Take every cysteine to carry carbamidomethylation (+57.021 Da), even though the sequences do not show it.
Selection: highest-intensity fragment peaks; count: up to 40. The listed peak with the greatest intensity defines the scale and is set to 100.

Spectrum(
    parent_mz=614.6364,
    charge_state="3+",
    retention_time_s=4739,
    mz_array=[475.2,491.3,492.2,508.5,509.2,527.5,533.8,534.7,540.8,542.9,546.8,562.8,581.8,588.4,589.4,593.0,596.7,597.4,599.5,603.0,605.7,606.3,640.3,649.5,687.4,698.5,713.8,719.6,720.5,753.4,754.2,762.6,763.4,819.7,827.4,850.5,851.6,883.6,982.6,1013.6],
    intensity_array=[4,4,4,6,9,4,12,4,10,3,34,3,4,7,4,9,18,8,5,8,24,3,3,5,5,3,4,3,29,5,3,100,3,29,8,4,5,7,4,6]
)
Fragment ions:
762.6 → y15 2+
546.8 → y16 3+
819.7 → y16 2+
593.0 → y12 2+
649.5 → y13 2+
713.8 → y14 2+
Interpretation: GFNPELMSATIHTPGGGR (probable)
Elemental formula: C79H124N24O25S
Calculated mass: 1840.8890 Da
Bonds covered: 5 of 17
Protein: N-acetyltransferase family protein (NWMN_2596, A0A0H3KAT2)
Position in protein: 84-101
Organism: Staphylococcus aureus

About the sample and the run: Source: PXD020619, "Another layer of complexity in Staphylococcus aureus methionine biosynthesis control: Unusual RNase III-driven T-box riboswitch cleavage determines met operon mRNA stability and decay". The sample was obtained from Staphylococcus aureus subsp. aureus str. Newman. Protease for the digest: trypsin. The fragments were produced by CID. Expect fragment mass errors of up to 0.5 m/z.